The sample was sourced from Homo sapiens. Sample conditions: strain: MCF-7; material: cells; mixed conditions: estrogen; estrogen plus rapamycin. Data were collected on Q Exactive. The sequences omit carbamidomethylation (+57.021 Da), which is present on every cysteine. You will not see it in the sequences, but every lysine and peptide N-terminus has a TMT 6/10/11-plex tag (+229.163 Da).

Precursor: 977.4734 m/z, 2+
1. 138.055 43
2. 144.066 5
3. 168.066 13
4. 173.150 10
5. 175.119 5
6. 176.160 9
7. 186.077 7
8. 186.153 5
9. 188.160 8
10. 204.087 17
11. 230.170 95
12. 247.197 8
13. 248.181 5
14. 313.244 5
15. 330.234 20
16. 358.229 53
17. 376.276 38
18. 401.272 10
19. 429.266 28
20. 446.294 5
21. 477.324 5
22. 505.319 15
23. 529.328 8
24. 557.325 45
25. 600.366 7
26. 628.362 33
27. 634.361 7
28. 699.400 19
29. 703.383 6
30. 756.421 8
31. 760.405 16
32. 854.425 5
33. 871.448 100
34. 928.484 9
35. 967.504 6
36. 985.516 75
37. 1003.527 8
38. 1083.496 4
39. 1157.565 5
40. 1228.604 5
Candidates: {"QAQAAGDPQGS(ph)EEK": "99%"}
Mods: phosphorylation on S11 | Monoisotopic mass: 1952.9246 Da | Intensity explained: 79% | Backbone bonds with an ion: 10 of 13 | From protein: Protein Shroom2 (SHROOM2, Q13796) | Precursor neutral mass: 1952.932 Da | Order taken from the database: P8-S11
Annotation: 871.45 is b7, 230.17 is cleaved tag, 985.52 is y7-H3PO4, 358.23 is b1, 557.33 is b3, 376.28 is y1, 628.36 is b4, 429.27 is b2, 330.23 is a1, 699.40 is b5, 760.41 is y5-H3PO4, 505.32 is y2, 401.27 is a2, 928.48 is parent-H3PO4²⁺, 756.42 is b6, 529.33 is a3, 634.36 is y3, 600.37 is a4, 703.38 is y4-H3PO4, 854.43 is b7-NH3, 1228.60 is y10-H3PO4, 1157.57 is y9-H3PO4, 1083.50 is y7